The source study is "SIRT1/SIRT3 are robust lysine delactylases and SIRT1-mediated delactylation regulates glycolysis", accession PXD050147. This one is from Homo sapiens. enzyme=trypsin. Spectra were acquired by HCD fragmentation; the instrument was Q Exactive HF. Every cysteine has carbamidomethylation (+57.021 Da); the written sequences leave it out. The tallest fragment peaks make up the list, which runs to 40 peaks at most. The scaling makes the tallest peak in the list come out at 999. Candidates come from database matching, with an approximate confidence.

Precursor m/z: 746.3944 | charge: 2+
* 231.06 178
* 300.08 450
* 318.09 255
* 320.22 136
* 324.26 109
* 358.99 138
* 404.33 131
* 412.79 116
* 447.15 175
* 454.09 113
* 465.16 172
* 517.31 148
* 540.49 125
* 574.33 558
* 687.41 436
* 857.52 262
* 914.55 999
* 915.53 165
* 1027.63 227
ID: DDSFLGK[Acetyl]LGGTLAR, confident, 99%
Molecular formula: C65H106N18O22; Mass error: +0.9 ppm; Explained intensity: 79%; Cleavages seen: 8 of 13; From protein: Alpha-parvin (PARVA, Q9NVD7); Location: 26-39; Species: Homo sapiens; Measured neutral mass: 1490.774 Da
Assignments:
ion	m/z
b2	231.06
b3-H2O	300.08
b3	318.09
b4-H2O	447.15
b4	465.16
y5	517.31
y6	574.33
y7	687.41
y8	857.52
y9	914.55
y10	1027.63